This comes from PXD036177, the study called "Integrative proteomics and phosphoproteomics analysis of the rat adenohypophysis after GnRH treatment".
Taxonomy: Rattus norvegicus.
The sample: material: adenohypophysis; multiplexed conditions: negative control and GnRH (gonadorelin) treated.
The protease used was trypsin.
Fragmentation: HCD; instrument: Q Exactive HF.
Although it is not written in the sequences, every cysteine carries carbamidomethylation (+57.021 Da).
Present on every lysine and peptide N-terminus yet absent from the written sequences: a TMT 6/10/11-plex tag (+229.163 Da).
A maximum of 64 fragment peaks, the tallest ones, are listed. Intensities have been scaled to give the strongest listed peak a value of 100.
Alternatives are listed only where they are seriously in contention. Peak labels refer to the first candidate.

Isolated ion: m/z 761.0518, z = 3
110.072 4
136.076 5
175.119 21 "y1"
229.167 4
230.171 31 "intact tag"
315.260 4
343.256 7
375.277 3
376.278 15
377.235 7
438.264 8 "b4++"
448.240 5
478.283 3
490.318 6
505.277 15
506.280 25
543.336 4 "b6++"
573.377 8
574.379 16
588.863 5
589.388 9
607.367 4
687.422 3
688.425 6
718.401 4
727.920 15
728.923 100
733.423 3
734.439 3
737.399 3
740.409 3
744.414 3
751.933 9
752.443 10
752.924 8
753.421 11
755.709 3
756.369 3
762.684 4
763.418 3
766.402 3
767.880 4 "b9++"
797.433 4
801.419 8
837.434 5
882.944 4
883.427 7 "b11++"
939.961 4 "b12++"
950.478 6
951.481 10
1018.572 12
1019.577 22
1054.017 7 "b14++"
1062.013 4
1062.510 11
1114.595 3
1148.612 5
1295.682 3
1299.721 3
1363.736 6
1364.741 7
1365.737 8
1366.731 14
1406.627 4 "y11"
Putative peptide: GCAKPLCCECALLDR [90%]
Modified residues: only the fixed ones | Mass error: +3.6 ppm | Matched intensity: 16% | Cleavages seen: 6 of 14 | Protein: PML nuclear body scaffold (Pml, F1M589) | Organism: Rattus norvegicus | Precursor neutral mass: 2280.134 Da